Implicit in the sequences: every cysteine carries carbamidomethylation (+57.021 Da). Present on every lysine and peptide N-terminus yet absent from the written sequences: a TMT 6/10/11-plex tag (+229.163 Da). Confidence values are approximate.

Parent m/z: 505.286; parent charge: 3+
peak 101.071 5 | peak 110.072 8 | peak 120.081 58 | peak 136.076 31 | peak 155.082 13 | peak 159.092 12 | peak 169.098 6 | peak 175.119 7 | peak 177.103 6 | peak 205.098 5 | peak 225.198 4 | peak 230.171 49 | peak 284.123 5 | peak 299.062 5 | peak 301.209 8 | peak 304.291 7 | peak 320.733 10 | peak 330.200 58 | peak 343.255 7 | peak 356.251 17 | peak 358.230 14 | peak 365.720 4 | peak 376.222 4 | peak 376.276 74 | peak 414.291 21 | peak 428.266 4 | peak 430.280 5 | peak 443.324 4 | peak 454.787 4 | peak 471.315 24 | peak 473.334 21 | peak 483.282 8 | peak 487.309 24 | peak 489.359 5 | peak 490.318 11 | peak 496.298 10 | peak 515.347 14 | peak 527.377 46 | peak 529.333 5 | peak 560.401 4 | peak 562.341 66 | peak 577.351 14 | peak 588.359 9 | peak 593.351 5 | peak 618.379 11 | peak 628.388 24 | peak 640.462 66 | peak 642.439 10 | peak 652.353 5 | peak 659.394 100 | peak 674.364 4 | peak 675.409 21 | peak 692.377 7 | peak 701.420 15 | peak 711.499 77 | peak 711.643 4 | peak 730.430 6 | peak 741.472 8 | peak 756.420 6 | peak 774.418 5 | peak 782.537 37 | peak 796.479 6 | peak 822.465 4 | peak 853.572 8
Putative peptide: QIFGFDSNK, probability 99%
PTMs: only the fixed ones
Chemical formula: C64[13C]8H110N14[15N]2O19
Calculated mass: 1512.8342 Da
Explained intensity: 26%
Cleavages seen: 8 of 8
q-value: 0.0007
Source protein: Dysferlin (Dysf, A0A0G2K7B6)
Protein positions: 438-446
Measured neutral mass: 1512.836 Da
Peak identities: y1+ 376.276 | y2+ 490.318 | y3+ 577.351 | y4+ 692.377 | b1+ 358.230 | b2+ 471.315 | b3+ 618.379 | b4+ 675.409 | b5+ 822.465 | y4-H2O+ 674.364 | a2+ 443.324 | imm(Q) 101.071 | imm(F) 120.081 | intact tag 230.171
Probably co-isolated: AIILAAAPGEK (3+), giving b2+ 414.291 | b3+ 527.377 | y3+ 562.341 | b4+ 640.462 | y4+ 659.394 | b5+ 711.499 | y5+ 730.430 | b6+ 782.537 | b7+ 853.572

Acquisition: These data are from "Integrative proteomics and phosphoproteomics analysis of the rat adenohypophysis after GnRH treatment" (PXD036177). Sampled organism(s): Rattus norvegicus. Recorded for this sample: material: adenohypophysis; multiplexed conditions: negative control and GnRH (gonadorelin) treated. The protease used was trypsin. The mass spectrometer used was Q Exactive HF, with HCD as the fragmentation method.